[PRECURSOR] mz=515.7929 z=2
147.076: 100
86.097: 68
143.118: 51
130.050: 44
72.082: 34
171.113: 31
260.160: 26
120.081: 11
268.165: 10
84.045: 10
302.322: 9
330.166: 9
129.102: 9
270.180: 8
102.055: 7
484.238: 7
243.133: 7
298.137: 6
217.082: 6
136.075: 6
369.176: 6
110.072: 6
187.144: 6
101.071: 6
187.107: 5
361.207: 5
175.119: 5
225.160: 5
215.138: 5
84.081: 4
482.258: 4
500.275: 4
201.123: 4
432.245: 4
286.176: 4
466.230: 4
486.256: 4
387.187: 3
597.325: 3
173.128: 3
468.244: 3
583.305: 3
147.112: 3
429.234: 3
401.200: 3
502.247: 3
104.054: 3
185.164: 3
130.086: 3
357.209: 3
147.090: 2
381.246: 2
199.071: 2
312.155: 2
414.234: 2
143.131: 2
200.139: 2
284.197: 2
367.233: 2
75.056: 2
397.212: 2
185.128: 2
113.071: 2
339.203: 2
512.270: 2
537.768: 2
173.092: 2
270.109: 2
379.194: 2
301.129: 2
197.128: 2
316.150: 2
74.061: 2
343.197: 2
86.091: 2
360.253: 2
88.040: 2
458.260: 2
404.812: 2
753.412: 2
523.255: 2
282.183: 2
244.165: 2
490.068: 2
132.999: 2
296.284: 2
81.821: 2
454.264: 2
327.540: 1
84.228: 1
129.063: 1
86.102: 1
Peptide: GIVSEIATLQ - firm
Chemical formula: C45H79N11O16; Theoretical neutral mass: 1029.5706 Da; Matched intensity: 75%; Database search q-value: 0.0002; Measured neutral mass: 1029.571 Da
Explained peaks:
ion	m/z
y1 +Q	147.08
y2 +L	260.16
y3 +T	361.21
y4 +A	432.25
b2 +GI	171.11
b3 +V	270.18
b4 +S	357.21
b5 +E	486.26
y1-17	130.05
y2-17	243.13
y3-18	343.20
y4-18	414.23
b4-18	339.20
b5-18	468.24
b8-18	753.41
a2	143.12
a5	458.26
int AT	173.09
int IA	185.13
int VS	187.11
int TL-28	187.14
int TL-18	197.13
int SE-18	199.07
int TL	215.14
int SE	217.08
int IAT-18	268.17
int IAT	286.18
int VSE-18	298.14
int SEI-18	312.16
int VSE	316.15
int SEI	330.17
int SEIA	401.20
int IVSE	429.23
V immonium	72.08
T immonium	74.06
E-18 immonium	84.05
L/I immonium	86.10
Q immonium	101.07
E immonium	102.06

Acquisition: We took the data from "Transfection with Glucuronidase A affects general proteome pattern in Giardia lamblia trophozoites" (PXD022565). This one is from Giardia duodenalis assemblage B. The sample: strain: WBC6; material: trophozoites; genotype: wild type (untransfected); medium: modified TYI-S-33. Protease used: trypsin. MS instrument: Q Exactive HF | fragmentation: HCD.